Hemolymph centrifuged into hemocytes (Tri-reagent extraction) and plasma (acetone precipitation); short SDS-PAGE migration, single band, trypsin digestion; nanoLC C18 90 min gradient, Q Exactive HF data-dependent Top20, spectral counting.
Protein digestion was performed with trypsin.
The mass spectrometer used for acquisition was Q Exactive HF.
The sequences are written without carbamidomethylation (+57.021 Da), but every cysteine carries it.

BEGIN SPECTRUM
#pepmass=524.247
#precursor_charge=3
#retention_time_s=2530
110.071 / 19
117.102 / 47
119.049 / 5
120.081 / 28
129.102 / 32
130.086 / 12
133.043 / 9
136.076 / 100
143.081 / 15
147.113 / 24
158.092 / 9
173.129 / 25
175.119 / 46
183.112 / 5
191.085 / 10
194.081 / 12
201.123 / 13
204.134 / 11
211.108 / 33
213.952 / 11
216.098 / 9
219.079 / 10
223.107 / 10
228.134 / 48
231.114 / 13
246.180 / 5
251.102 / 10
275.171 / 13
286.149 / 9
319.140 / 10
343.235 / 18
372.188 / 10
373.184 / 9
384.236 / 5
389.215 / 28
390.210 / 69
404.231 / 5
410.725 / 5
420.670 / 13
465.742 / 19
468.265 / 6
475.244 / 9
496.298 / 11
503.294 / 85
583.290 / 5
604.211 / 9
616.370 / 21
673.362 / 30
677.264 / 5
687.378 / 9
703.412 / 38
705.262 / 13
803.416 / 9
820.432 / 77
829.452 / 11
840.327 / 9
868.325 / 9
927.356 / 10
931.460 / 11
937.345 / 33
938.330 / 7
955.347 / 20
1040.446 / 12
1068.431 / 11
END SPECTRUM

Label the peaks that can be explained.
136.08 (immonium Y), 503.29 (y4), 390.21 (y3), 175.12 (y1), 703.41 (y6), 937.35 (b8-H2O), 616.37 (y5), 955.35 (b8), 705.26 (b6), 1040.45 (a9), 1068.43 (b9), 927.36 (a8), 286.15 (y2-NH3), 133.04 (immonium C(cam)), 158.09 (y1-NH3), 604.21 (b5), 840.33 (a7), 373.18 (y3-NH3), 868.33 (b7), 938.33 (b8-NH3), 677.26 (a6)

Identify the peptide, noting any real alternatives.
1. GCDRDTYSILSQR (99%)

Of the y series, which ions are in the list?
y1, y3, y4, y5 and y6.